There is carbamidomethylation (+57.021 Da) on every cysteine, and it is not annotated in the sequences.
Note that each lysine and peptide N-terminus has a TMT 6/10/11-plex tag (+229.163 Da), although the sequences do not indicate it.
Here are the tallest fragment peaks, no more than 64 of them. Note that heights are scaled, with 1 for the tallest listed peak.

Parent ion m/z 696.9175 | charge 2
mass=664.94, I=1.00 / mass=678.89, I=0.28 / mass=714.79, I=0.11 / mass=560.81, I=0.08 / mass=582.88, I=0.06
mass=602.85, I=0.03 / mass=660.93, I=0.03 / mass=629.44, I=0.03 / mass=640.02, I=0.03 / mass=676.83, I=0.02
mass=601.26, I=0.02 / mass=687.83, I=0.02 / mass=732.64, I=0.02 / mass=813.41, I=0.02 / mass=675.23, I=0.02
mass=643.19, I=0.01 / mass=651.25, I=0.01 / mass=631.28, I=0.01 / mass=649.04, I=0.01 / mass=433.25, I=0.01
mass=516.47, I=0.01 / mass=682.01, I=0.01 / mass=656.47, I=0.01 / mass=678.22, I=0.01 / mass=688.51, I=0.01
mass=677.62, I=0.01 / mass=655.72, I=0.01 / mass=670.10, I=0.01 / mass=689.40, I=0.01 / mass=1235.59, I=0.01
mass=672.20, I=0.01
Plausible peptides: unassigned

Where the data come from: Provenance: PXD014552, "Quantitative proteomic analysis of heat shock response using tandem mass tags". In terms of species, the sample is from Saccharomyces cerevisiae. Sample details: run type: fraction series; method: TMT 2-plex, multinotch SPS-MS3, Orbitrap Fusion; fraction: super-fraction 2. Fragment masses are of low resolution, good to about 0.5 m/z.